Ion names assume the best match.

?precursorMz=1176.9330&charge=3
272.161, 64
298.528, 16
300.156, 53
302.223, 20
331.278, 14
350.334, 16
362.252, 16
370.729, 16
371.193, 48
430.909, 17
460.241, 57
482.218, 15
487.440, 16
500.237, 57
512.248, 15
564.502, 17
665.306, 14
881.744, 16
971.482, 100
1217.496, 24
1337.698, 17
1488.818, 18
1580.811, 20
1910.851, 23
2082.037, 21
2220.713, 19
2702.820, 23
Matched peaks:
272.16 a2
300.16 b2
371.19 b3
460.24 y4
500.24 b4
512.25 int(PNATQ)
971.48 y9
1488.82 y13
Peptide call: [Carbamidomethyl]-IEAELQDIC[Carbamidomethyl]NDVLELLDKYLIPNATQPESK
Probability: 0.35
Alternatives: none close
Measured neutral mass: 3527.777 Da

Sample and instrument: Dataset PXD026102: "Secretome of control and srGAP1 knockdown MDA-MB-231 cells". Species sampled: Homo sapiens. Conditioned medium collected after 48 h, concentrated and buffer-exchanged, then TCA/acetone precipitated, reduced, alkylated and trypsin digested, with C18 desalting; nanoLC C18 120-min gradient, Q Exactive HF, data-dependent top-20 HCD. Sample conditions: strain: MDA-MB-231; material: conditioned medium (secretome); health: breast cancer; time: 48 h conditioning. Proteins were subjected to digestion with trypsin. The instrument was Q Exactive HF.